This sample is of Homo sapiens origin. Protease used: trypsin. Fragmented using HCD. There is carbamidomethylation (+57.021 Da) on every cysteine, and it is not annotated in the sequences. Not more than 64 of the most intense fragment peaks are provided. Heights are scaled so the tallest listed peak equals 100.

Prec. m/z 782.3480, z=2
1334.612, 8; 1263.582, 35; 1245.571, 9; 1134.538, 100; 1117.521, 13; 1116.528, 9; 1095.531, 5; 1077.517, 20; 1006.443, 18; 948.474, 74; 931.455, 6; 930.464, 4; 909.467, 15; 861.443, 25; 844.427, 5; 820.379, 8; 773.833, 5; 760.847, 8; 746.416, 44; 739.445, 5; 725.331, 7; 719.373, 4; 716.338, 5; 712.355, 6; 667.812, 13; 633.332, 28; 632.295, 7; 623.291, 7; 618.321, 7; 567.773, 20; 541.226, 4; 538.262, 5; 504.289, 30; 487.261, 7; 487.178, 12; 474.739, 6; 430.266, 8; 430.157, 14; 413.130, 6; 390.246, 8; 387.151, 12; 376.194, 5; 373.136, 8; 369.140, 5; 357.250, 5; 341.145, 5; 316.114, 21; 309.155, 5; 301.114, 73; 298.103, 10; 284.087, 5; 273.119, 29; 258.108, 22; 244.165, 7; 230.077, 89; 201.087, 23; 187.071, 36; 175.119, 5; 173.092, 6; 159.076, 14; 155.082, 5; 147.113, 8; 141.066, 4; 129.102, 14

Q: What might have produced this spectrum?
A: [Carbamyl]-ADAEGESDLENSRK (99%)

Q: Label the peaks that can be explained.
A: y1 (147.113) | y3 (390.246) | y4 (504.289) | y5 (633.332) | y6 (746.416) | y7 (861.443) | y8 (948.474) | y8++ (474.739) | y9 (1077.517) | y10 (1134.538) | y10++ (567.773) | y11 (1263.582) | y11++ (632.295) | y12 (1334.612) | y12++ (667.812) | y13++ (725.331) | b2 (230.077) | b3 (301.114) | b4 (430.157) | b5 (487.178) | y1-H2O (129.102) | y4-NH3 (487.261) | y8-H2O (930.464) | y8-NH3 (931.455) | y10-H2O (1116.528) | y10-NH3 (1117.521) | y11-H2O (1245.571) | y11-H2O++ (623.291) | a3 (273.119) | precursor-NH3++ (773.833) | DA-CO internal (159.076) | AE-CO internal (173.092) | DA internal (187.071) | AE internal (201.087) | AEG internal (258.108) | DAE-H2O internal (298.103) | DAE internal (316.114) | DAEG internal (373.136) | AEGE internal (387.151)

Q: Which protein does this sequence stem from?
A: Talin-1 (TLN1, Q9Y490), residues 842 to 855.

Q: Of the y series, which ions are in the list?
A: y1, y3, y4, y5, y6, y7, y8, y9, y10, y11, y12 and y13.

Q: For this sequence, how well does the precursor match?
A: The error is +0.4 ppm relative to the theoretical m/z of 782.3477.

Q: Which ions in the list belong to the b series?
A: b2, b3, b4 and b5.